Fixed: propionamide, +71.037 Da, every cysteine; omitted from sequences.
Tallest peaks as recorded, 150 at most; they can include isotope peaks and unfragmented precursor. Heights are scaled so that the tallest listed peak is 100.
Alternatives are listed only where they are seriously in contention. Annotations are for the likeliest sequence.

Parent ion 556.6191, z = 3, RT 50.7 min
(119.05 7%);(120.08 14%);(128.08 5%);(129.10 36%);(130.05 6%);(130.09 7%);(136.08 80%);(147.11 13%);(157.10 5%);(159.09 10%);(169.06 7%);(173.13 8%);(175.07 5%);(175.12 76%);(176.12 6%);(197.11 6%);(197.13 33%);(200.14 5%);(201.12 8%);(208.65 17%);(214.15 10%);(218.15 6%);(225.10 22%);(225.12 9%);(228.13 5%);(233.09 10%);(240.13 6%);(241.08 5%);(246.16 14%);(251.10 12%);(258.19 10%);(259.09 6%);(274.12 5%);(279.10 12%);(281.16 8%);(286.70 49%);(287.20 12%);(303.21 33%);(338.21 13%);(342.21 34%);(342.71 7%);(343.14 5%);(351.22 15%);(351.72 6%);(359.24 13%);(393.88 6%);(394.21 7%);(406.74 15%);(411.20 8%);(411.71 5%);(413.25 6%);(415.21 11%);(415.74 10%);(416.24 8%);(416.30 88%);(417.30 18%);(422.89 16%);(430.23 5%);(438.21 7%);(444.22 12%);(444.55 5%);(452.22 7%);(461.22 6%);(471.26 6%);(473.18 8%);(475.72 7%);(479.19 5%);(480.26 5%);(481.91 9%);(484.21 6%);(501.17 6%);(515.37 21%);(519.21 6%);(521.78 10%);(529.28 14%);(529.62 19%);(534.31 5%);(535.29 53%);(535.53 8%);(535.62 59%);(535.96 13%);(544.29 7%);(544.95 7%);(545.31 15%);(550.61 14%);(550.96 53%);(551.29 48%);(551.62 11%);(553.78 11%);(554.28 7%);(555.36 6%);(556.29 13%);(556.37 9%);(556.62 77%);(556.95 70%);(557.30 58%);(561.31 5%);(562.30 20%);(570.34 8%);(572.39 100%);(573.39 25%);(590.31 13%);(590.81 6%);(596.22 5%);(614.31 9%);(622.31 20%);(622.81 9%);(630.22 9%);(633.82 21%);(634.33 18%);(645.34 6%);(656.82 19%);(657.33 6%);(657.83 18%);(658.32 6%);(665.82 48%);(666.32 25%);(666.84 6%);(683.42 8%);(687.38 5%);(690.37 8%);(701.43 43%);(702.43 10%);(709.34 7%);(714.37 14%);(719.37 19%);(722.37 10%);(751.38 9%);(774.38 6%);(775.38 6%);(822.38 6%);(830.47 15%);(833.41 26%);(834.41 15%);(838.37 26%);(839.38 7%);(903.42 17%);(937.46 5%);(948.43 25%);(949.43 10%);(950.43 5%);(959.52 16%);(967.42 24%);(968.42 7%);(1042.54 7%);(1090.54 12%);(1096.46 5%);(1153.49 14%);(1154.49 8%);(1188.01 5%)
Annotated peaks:
- y1 +R, 175.12
- y2 +K, 303.21
- y3 +I, 416.30
- y3^2, 208.65
- y4 +V, 515.37
- y4^2, 258.19
- y5 +G, 572.39
- y5^2, 286.70
- y6 +E, 701.43
- y6^2, 351.22
- y7 +E, 830.47
- y7^2, 415.74
- y8 +E, 959.52
- y8^2, 480.26
- y9^2 +M(+15.99), 553.78
- y10^2 +H, 622.31
- y11^2 +S, 665.82
- y11^3, 444.22
- y12^2 +L, 722.37
- y12^3, 481.91
- b2 +(-17.03)-QL, 225.12
- b3 +L, 338.21
- b5 +SH, 562.30
- b6 +M(+15.99), 709.34
- b7 +E, 838.37
- b8 +E, 967.42
- b8^2, 484.21
- b9 +E, 1096.46
- b10 +G, 1153.49
- y3-NH3^2, 200.14
- y6-H2O, 683.42
- y6-H2O^2, 342.21
- y7-H2O^2, 406.74
- y8-H2O^2, 471.26
- y9-CH4SO^2, 521.78
- y10-CH4SO^2, 590.31
- y11-CH4SO^2, 633.82
- y11-H2O^2, 656.82
- y12-CH4SO^2, 690.37
- b5-H2O, 544.29
- b7-CH4SO, 774.38
- b8-CH4SO, 903.42
- a2, 197.13
- a5, 534.31
- prec-CH4SO^3, 535.29
- prec-H2O^3, 550.61
- prec^3, 556.62
- internal GV-CO, 129.10
- internal GV, 157.10
- internal LS-CO, 173.13
- internal LS, 201.12
- internal SH, 225.10
- internal EE-H2O, 241.08
- internal EE, 259.09
- internal SHM(+15.99)E, 501.17
- y1 13C, 176.12
- y5^2 13C, 287.20
- y6-H2O^2 13C, 342.71
- y6^2 13C, 351.72
- y3 13C, 417.30
- y11^3 13C, 444.55
- prec-CH4SO^3 13C, 535.62
- prec-CH4SO^3 13C2, 535.96
- y9^2 13C, 554.28
- prec^3 13C, 556.95
- y5 13C, 573.39
- y10-CH4SO^2 13C, 590.81
- y10^2 13C, 622.81
- y11-CH4SO^2 13C, 634.33
- y11-H2O^2 13C, 657.33
- y11^2 13C, 666.32
- y6 13C, 702.43
- b7-CH4SO 13C, 775.38
- b7 13C, 839.38
- b8 13C, 968.42
- b10 13C, 1154.49
Best match: (-17.03)-QLLSHM(+15.99)EEEGVIKR, 0.99
Modifications: cyclisation to pyroglutamate on the N-terminus and oxidation on M6
Molecular formula: C71H118N20O24S
Explained intensity: 63%
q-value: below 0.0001
Taxon: Bos taurus
Measured neutral mass: 1666.835 Da
Residues the ladder does not order: Q1-L2

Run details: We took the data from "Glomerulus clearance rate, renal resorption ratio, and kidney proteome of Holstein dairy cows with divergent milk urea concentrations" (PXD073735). Sample: Bos taurus. Recorded for this sample: strain: German Holstein; material: kidney cortex and medulla; medium: total mixed ration, 15% crude protein. The sample was digested using trypsin. The mass spectrometer used for acquisition was Q Exactive HF.